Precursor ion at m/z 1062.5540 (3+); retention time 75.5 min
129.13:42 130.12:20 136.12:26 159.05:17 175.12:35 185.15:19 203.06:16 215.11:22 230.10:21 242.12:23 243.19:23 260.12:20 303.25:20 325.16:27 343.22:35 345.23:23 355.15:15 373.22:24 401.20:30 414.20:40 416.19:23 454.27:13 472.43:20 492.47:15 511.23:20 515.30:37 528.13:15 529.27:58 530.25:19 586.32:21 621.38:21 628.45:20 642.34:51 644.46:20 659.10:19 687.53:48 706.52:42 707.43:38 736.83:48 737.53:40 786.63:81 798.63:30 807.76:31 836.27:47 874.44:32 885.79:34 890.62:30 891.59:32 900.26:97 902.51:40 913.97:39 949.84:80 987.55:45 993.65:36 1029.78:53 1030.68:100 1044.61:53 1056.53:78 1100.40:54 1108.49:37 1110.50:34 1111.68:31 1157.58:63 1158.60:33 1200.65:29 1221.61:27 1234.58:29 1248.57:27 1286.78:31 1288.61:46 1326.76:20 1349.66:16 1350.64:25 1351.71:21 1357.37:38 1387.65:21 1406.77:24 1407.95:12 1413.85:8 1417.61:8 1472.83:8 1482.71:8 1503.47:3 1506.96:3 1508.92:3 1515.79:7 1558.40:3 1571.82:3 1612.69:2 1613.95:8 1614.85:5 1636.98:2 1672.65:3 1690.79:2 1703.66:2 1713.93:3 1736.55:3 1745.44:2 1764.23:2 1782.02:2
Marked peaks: 175.12 [y(1)], 401.20 [y(3)], 529.27 [y(4)], 586.32 [y(5)], 874.44 [y(8)], 987.55 [y(9)], 1157.58 [y(11)], 1288.61 [y(12)], 1387.65 [y(13)], 1515.79 [y(14)], 1614.85 [y(15)], 807.76 [y(15)²⁺], 1713.93 [y(16)], 621.38 [b(5)], 659.10 [b(12)²⁺], 687.53 [b(13)²⁺], 1472.83 [b(14)], 736.83 [b(14)²⁺], 1571.82 [b(15)], 786.63 [b(15)²⁺], 836.27 [b(16)²⁺], 900.26 [b(17)²⁺], 949.84 [b(18)²⁺], 511.23 [y(4)-H2O], 242.12 [a(2)], 1100.40 [b(21)²⁺ or y(10)], 1056.53 [precursor-H2O³⁺], 530.25 [y(4) iso1], 1158.60 [y(11) iso1]
Likeliest peptide: IRHVDAHATLSDGVVVQVMGLLSNSGQPER (99%)
Error: -0.3 ppm
Explained intensity: 39%
Bond coverage: 15 of 29
Species: Mus musculus
Precursor neutral mass: 3184.640 Da
Order not fixed by the main ion series: I1-D5, A6-D12, G20-L21, S23-S25, P28-E29

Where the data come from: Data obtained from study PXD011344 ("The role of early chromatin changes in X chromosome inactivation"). Biological source: Mus musculus. Sample details: strain: TX1072 female embryonic stem cell line or derived clone; material: embryonic stem cell nuclear extract; extract: anti-FLAG immunoprecipitation, on-bead digest. Protein cleavage by trypsin. Note that the data were acquired on Orbitrap Fusion with HCD fragmentation. The fragment scans are low resolution (about ±0.5 m/z).